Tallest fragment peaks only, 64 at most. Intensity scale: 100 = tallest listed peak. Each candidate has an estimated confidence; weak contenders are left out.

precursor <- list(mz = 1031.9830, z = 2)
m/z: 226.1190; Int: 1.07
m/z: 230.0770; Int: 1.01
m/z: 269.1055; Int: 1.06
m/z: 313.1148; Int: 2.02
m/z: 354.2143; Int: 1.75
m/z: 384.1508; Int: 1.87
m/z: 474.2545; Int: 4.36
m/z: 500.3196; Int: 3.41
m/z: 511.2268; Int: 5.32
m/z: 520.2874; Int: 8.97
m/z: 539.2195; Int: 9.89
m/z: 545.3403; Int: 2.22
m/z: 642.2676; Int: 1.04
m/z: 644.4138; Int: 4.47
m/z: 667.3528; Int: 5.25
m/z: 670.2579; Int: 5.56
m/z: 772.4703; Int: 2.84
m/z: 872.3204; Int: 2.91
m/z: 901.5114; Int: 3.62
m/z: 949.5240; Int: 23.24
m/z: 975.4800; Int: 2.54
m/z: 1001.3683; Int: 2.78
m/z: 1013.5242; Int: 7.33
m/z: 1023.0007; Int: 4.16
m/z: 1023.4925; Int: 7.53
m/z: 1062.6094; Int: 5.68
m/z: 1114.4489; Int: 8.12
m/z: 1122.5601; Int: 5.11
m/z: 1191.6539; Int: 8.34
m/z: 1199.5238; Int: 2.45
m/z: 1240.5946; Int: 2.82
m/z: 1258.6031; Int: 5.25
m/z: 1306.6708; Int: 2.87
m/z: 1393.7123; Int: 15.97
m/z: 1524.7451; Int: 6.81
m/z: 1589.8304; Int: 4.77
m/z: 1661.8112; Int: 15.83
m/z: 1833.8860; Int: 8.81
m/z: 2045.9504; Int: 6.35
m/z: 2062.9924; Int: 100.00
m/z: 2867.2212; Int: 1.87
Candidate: NDTAHMSDELPGKFPFTR
Estimated confidence: 0.99
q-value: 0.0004 | Species: Nematostella vectensis | Measured neutral mass: 2061.951 Da | Order taken from the database: N1-D2, T3-A4, P11-K13, P15-R18
Annotated peaks:
230.08	b2
269.11	internal HM
313.11	b3-H2O
384.15	b4-H2O
511.23	a5
520.29	y4
539.22	b5
642.27	a6
667.35	y5
670.26	b6
872.32	b8
949.52	y8
1001.37	b9
1062.61	y9
1114.45	b10
1191.65	y10
1306.67	y11
1393.71	y12
1524.75	y13
1661.81	y14
1833.89	y16

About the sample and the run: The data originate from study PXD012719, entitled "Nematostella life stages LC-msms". Taxon: Nematostella vectensis. Digestion enzyme: trypsin. Which instrument? Q Exactive. Fragments with a clear isotope pattern were recalculated as singly charged ions.